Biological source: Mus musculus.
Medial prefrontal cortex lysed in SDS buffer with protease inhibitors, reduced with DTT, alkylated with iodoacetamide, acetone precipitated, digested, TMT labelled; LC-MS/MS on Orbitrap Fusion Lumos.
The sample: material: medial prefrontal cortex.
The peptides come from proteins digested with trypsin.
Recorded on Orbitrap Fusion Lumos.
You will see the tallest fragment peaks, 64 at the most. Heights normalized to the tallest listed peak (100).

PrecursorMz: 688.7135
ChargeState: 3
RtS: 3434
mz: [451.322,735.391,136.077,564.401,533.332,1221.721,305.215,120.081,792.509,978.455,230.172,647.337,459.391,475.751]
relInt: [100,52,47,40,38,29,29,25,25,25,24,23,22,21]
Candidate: (tmtpro)-DLSDC(cam)TLYDLLK(tmtpro)
Probability correct: 90%
Chemical formula: C79[13C]14H152N16[15N]4O29S; Mass error: +3.9 ppm; Cleavages seen: 5 of 11; Protein: Follistatin-related protein 5 (Fstl5, Q8BFR2); Residues: 212-223; Species: Mus musculus; Precursor neutral mass: 2063.119 Da; Stretches of unproven order: D1-L2, S3-D4, C5-Y8, D9-L10
Assignments: imm. Y = 136.077 | intact tag = 305.215 | y1+ = 451.322 | b2+ = 533.332 | y2+ = 564.401 | b4+ = 735.391 | y4+ = 792.509 | b6-H2O+ = 978.455